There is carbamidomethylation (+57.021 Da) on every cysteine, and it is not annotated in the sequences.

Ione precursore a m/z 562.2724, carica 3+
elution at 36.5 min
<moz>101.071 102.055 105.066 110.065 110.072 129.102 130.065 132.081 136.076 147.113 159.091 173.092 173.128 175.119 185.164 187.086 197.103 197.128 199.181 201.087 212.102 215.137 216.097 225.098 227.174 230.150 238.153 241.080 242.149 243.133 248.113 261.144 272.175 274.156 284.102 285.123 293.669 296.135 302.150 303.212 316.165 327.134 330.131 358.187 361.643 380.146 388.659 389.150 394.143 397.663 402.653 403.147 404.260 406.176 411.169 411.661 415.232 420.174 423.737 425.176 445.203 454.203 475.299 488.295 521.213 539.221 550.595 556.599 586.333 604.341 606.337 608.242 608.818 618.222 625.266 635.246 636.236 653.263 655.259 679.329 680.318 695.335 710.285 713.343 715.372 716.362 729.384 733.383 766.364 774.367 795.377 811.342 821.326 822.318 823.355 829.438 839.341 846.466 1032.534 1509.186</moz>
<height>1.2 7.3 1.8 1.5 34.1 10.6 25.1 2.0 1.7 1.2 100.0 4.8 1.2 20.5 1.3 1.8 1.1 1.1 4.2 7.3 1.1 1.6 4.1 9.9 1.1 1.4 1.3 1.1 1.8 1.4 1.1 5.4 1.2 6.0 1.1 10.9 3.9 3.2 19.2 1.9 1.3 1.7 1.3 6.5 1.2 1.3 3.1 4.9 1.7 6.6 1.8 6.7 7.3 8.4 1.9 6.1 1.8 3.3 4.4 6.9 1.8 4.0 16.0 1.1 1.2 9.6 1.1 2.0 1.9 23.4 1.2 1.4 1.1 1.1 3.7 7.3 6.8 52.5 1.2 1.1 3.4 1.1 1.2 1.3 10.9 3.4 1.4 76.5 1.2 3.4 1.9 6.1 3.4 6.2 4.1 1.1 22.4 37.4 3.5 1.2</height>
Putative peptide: HSAENNWIEEATKR, very high
Mods: none; Precursor mass error: -0.7 ppm; Cleavages seen: 12 of 13; Observed mass: 1683.795 Da; Order taken from the database: H1-S2
Fragment annotation: imm E at 102.06 | imm H at 110.07 | imm W at 159.09 | int(AT) at 173.09 | y1 at 175.12 | a2 at 197.10 | int(AE) at 201.09 | int(IE-CO) at 215.14 | b2 at 225.10 | int(TK) at 230.15 | y4++ at 238.15 | int(IE) at 243.13 | y5-H2O++ at 293.67 | b3 at 296.14 | y2 at 303.21 | b6++ at 327.13 | int(EEA) at 330.13 | y6-H2O++ at 358.19 | y3 at 404.26 | b7-H2O++ at 411.17 | b7-NH3++ at 411.66 | b7++ at 420.17 | y7++ at 423.74 | b4 at 425.18 | y4 at 475.30 | b5-H2O at 521.21 | b5 at 539.22 | prec-NH3+++ at 556.60 | y5-H2O at 586.33 | y5 at 604.34 | a6 at 625.27 | b6-H2O at 635.25 | b6-NH3 at 636.24 | b6 at 653.26 | y11++ at 695.34 | y6-H2O at 715.37 | y6-NH3 at 716.36 | y6 at 733.38 | a7 at 811.34 | b7-H2O at 821.33 | b7-NH3 at 822.32 | y7-NH3 at 829.44 | b7 at 839.34 | y7 at 846.47

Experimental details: Organism of origin: Homo sapiens. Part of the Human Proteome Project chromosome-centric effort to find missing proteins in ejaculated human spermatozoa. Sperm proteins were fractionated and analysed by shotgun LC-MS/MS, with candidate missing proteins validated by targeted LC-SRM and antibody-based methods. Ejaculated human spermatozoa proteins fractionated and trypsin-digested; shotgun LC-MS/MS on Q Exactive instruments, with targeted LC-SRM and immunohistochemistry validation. Sample details: material: ejaculated spermatozoa. The proteins underwent trypsin digestion. Fragmentation: HCD.